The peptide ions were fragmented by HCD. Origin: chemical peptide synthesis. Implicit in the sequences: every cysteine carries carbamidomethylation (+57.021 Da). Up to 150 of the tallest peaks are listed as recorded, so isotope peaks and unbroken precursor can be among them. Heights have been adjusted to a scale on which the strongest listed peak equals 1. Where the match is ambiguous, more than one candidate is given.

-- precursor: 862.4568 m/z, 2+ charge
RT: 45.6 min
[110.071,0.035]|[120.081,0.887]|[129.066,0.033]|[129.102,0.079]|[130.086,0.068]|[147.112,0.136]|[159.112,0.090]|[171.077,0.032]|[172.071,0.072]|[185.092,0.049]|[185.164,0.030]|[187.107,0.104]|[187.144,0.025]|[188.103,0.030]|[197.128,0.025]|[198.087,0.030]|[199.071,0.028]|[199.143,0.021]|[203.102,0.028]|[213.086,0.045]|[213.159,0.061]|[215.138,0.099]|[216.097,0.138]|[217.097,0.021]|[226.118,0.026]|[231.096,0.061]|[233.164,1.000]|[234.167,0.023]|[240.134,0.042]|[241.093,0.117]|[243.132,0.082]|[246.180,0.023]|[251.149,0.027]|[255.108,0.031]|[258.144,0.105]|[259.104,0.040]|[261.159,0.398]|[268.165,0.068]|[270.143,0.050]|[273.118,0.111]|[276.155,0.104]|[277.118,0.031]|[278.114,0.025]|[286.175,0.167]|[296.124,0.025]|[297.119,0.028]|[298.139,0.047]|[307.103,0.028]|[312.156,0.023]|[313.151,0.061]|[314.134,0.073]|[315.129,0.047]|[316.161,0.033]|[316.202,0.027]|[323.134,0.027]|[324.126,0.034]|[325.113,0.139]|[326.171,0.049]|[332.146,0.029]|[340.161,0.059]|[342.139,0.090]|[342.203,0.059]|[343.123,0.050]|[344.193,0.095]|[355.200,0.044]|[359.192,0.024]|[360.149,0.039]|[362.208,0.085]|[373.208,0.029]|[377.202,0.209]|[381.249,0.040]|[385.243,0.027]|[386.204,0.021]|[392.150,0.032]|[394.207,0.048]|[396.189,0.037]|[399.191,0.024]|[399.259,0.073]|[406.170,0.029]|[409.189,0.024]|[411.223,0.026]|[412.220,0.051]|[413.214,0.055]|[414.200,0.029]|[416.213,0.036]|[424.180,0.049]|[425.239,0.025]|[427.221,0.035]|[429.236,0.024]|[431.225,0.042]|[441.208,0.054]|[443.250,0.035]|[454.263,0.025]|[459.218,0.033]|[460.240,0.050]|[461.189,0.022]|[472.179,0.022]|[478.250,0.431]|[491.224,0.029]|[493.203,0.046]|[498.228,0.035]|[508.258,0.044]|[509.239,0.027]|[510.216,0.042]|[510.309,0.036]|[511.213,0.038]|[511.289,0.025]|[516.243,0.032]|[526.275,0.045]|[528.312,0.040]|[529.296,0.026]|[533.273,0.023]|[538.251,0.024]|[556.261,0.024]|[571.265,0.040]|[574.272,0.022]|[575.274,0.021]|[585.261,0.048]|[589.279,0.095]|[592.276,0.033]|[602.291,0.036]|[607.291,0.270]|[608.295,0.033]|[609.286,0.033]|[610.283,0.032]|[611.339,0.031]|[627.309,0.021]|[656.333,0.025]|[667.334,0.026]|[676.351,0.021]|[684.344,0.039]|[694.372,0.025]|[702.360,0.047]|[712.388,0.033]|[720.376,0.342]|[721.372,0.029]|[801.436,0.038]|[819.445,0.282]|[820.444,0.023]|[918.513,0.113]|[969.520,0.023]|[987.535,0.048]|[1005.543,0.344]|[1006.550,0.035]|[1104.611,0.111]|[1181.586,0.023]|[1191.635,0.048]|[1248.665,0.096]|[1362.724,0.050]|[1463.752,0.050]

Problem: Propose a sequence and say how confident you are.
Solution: FLTNGSVSVVLETTEK 0.99

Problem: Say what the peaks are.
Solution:
120.08: Imm-F
129.10: y1-H2O
130.09: y1-NH3
147.11: y1
159.11: internal SV-CO
172.07: internal NG
185.09: internal TT-H2O
185.16: internal VL-CO
187.11: internal SV
187.14: internal LT-CO
188.10: internal TN-CO
197.13: internal LT-H2O
198.09: internal TN-H2O
199.14: internal VV
203.10: internal TT
213.09: internal ET-H2O
213.16: internal VL
215.14: internal LT
216.10: internal TN
231.10: internal ET
233.16: a2
234.17: a2+i
241.09: internal NGS-H2O
243.13: internal LE
255.11: internal TNG-H2O
258.14: y2-H2O
259.10: internal NGS
261.16: b2
268.17: internal VSV-H2O
273.12: internal TNG
276.16: y2
286.18: internal VSV
314.13: internal ETT-H2O
332.15: internal ETT
342.20: internal VLE
344.19: b3-H2O
359.19: y3-H2O
360.15: internal TNGS
362.21: b3
373.21: internal SVSV
377.20: y3
385.24: internal VSVV
386.20: internal LTNG
399.26: internal SVVL
443.25: internal VLET
459.22: b4-NH3
460.24: y4-H2O
461.19: internal ETTE
478.25: y4
516.24: b5-NH3
533.27: b5
589.28: y5-H2O
602.29: b6-H2O
607.29: y5
608.30: y5+i
702.36: y6-H2O
720.38: y6
721.37: y6+i
801.44: y7-H2O
819.45: y7
820.44: y7+i
918.51: y8
987.54: y9-H2O
1005.54: y9
1006.55: y9+i
1104.61: y10
1191.64: y11
1248.67: y12
1463.75: y14

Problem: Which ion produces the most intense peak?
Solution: m/z 233.164, ion a2, the first 2 residues (FL), charge 1+, minus CO.